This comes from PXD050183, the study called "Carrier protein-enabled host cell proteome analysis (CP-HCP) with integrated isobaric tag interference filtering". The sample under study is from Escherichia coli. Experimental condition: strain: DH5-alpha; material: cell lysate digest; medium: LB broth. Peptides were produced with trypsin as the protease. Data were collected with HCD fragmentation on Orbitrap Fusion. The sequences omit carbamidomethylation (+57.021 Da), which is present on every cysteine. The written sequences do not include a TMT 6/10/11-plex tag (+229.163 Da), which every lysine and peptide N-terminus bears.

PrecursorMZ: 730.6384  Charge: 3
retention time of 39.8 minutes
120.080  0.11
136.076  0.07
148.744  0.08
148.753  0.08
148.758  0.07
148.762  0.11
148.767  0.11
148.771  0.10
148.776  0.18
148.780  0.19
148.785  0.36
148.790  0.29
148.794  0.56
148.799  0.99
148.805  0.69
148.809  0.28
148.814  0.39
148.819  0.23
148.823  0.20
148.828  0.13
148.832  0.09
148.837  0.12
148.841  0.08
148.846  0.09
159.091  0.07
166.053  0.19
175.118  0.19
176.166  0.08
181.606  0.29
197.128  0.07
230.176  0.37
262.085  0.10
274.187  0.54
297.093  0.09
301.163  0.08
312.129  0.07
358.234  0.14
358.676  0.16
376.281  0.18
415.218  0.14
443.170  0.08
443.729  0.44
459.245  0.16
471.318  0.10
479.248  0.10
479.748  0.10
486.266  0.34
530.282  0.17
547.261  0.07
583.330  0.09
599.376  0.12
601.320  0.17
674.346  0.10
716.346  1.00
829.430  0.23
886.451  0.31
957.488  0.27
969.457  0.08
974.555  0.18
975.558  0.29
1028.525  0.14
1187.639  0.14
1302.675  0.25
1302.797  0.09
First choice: NDAADLGAAGGM[Oxidation]GGMGGMGGMM[Oxidation], probability 20%; NDAADLGAAGGMGGMGGM[Oxidation]GGMM[Oxidation], probability 20%; NDAADLGAAGGMGGM[Oxidation]GGMGGMM[Oxidation], probability 20%; NDAADLGAAGGM[Oxidation]GGMGGMGGM[Oxidation]M, probability 10%; none of these, probability 30%
Fragment matches under the best match:
120.080  0.11 = ?
136.076  0.07 = ?
148.744  0.08 = ?
148.753  0.08 = ?
148.758  0.07 = ?
148.762  0.11 = ?
148.767  0.11 = ?
148.771  0.10 = ?
148.776  0.18 = ?
148.780  0.19 = ?
148.785  0.36 = ?
148.790  0.29 = ?
148.794  0.56 = ?
148.799  0.99 = ?
148.805  0.69 = ?
148.809  0.28 = ?
148.814  0.39 = ?
148.819  0.23 = ?
148.823  0.20 = ?
148.828  0.13 = ?
148.832  0.09 = ?
148.837  0.12 = ?
148.841  0.08 = ?
148.846  0.09 = ?
159.091  0.07 = ?
166.053  0.19 = y1
175.118  0.19 = ?
176.166  0.08 = ?
181.606  0.29 = ?
197.128  0.07 = ?
230.176  0.37 = ?
262.085  0.10 = int(GGM[Oxidation])
274.187  0.54 = ?
297.093  0.09 = y2
301.163  0.08 = ?
312.129  0.07 = ?
358.234  0.14 = ?
358.676  0.16 = ?
376.281  0.18 = ?
415.218  0.14 = ?
443.170  0.08 = ?
443.729  0.44 = ?
459.245  0.16 = b2
471.318  0.10 = ?
479.248  0.10 = ?
479.748  0.10 = ?
486.266  0.34 = ?
530.282  0.17 = b3
547.261  0.07 = ?
583.330  0.09 = ?
599.376  0.12 = ?
601.320  0.17 = b4
674.346  0.10 = ?
716.346  1.00 = b5
829.430  0.23 = b6
886.451  0.31 = b7
957.488  0.27 = b8
969.457  0.08 = ?
974.555  0.18 = ?
975.558  0.29 = ?
1028.525  0.14 = b9
1187.639  0.14 = ?
1302.675  0.25 = ?
1302.797  0.09 = ?